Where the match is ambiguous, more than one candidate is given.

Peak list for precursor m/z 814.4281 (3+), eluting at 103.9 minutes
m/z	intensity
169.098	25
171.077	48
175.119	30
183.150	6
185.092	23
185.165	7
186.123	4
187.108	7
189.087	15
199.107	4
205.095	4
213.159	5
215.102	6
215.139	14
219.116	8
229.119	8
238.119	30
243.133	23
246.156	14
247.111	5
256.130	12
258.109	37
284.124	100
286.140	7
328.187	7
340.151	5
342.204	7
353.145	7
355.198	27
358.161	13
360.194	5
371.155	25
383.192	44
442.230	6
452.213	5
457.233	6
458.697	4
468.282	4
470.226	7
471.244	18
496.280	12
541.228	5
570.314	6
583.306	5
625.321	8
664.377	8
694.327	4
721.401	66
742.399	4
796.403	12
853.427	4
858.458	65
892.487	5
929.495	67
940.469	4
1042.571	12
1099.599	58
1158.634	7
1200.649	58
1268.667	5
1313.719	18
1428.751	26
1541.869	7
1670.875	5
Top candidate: TSSPADVLELDITGIAHGGTFIAR [very strong, 99%]
Chemical formula: C107H173N29O36; Precursor mass error: +1.1 ppm; Explained intensity: 85%; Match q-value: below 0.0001; Stretches of unproven order: T1-S2, S3-V7, E9-L10, G19-I22
Matched peaks:
169.098	25	int(PA)
171.077	48	b2-H2O
175.119	30	y1
183.150	6	n/a
185.092	23	int(SP)
185.165	7	int(VL-CO)
186.123	4	n/a
187.108	7	int(DV-CO)
189.087	15	b2
199.107	4	n/a
205.095	4	n/a
213.159	5	int(VL)
215.102	6	int(DV)
215.139	14	int(IT)
219.116	8	n/a
229.119	8	int(LD)
238.119	30	int(SPA-H2O)
243.133	23	int(LE)
246.156	14	y2
247.111	5	n/a
256.130	12	int(SPA)
258.109	37	b3-H2O
284.124	100	int(PAD)
286.140	7	int(ADV)
328.187	7	int(DVL)
340.151	5	int(ELD-H2O)
342.204	7	int(VLE)
353.145	7	n/a
355.198	27	n/a
358.161	13	int(ELD)
360.194	5	n/a
371.155	25	int(SPAD)
383.192	44	int(PADV)
442.230	6	n/a
452.213	5	n/a
457.233	6	n/a
458.697	4	n/a
468.282	4	n/a
470.226	7	n/a
471.244	18	int(LELD)
496.280	12	int(PADVL)
541.228	5	b6-H2O
570.314	6	n/a
583.306	5	n/a
625.321	8	int(PADVLE)
664.377	8	y6
694.327	4	n/a
721.401	66	y7
742.399	4	n/a
796.403	12	n/a
853.427	4	n/a
858.458	65	y8
892.487	5	y17^2
929.495	67	y9
940.469	4	n/a
1042.571	12	y10
1099.599	58	y11
1158.634	7	n/a
1200.649	58	y12
1268.667	5	n/a
1313.719	18	y13
1428.751	26	y14
1541.869	7	n/a
1670.875	5	y16

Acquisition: Sampled organism(s): Microbacterium sp. The sample: strain: HG3. Protease: trypsin. The mass spectrometer used for acquisition was Q Exactive HF.